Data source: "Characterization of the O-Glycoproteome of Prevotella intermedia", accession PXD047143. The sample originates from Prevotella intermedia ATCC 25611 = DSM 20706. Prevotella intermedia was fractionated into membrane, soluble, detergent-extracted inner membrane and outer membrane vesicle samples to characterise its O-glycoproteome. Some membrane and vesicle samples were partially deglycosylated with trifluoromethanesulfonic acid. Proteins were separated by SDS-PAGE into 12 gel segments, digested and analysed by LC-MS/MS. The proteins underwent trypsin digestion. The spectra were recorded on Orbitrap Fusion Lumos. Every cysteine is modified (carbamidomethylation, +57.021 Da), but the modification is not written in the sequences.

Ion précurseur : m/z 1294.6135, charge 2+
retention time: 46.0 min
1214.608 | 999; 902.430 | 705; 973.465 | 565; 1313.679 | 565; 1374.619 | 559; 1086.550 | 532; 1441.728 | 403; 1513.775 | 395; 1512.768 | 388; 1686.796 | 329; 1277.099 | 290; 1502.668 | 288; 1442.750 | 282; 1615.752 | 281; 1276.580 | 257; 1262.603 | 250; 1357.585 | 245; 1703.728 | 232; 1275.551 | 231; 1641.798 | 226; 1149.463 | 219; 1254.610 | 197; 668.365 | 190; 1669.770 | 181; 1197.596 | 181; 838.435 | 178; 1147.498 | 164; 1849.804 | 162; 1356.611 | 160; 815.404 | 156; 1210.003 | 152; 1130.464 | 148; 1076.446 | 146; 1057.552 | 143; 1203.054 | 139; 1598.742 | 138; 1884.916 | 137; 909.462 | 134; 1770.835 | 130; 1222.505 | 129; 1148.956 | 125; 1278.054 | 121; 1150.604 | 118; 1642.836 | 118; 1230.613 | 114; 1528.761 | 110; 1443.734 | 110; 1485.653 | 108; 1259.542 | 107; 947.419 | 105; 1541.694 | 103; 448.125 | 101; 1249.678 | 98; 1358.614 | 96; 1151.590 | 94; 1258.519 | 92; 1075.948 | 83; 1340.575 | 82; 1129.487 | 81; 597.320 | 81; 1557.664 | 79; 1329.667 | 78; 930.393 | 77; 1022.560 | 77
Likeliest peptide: no reliable match
Precursor neutral mass: 2587.212 Da